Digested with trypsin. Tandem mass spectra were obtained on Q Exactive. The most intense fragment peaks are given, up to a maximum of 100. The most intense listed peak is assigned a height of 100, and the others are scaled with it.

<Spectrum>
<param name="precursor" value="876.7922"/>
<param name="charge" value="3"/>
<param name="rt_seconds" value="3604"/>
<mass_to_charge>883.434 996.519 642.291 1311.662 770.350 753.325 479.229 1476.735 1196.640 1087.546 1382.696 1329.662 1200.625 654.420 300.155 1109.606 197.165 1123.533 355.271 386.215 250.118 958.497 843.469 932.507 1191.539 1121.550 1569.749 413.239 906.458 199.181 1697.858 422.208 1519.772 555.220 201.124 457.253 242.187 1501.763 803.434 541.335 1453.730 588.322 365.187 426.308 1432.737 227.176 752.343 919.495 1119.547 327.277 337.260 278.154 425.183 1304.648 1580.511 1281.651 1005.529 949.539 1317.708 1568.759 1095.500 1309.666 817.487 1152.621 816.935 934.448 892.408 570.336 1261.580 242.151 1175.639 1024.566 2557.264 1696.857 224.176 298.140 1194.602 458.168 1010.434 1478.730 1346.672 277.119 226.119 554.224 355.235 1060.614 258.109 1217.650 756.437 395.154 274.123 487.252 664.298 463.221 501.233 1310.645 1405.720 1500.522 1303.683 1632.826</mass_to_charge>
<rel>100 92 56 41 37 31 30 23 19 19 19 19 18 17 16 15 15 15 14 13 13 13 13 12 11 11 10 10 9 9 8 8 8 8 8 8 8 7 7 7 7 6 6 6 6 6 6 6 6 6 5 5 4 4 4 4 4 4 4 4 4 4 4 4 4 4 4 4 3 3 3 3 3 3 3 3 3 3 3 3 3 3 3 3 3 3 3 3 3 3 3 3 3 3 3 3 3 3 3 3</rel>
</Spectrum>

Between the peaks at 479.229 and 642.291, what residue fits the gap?
Difference 163.062, in line with tyrosine (Y) (residue mass 163.063).

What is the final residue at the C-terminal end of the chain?
Lysine (K).

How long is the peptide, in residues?
Residue count: 24.

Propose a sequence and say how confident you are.
KIIADIYDKDAADSIIIQYGGSMK
Chance of being right: 99%

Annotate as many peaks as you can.
199.181 = internal II-CO, 201.124 = internal SI, 224.176 = b2-H2O, 227.176 = internal II, 242.151 = internal IQ, 242.187 = b2, 258.109 = internal DAA, 278.154 = y2, 300.155 = internal IAD, 327.277 = a3, 337.260 = b3-H2O, 355.235 = internal IIQ, 355.271 = b3, 365.187 = y3, 413.239 = internal IIAD, 422.208 = y4, 426.308 = b4, 463.221 = internal ADIY, 479.229 = y5, 541.335 = b5, 588.322 = b10^2, 642.291 = y6, 654.420 = b6, 752.343 = y7-H2O, 753.325 = y7-NH3, 770.350 = y7, 816.935 = b15^2, 817.487 = b7, 883.434 = y8, 906.458 = y17^2, 932.507 = b8, 996.519 = y9, 1060.614 = b9, 1109.606 = y10, 1175.639 = b10, 1196.640 = y11, 1311.662 = y12, 1317.708 = b12, 1382.696 = y13, 1432.737 = b13, 1453.730 = y14, 1501.763 = b14-H2O, 1519.772 = b14, 1568.759 = y15, 1696.857 = y16

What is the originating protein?
Triosephosphate isomerase (tpiA, A0A0B7GU76, Treponema phagedenis), residues 191 to 214.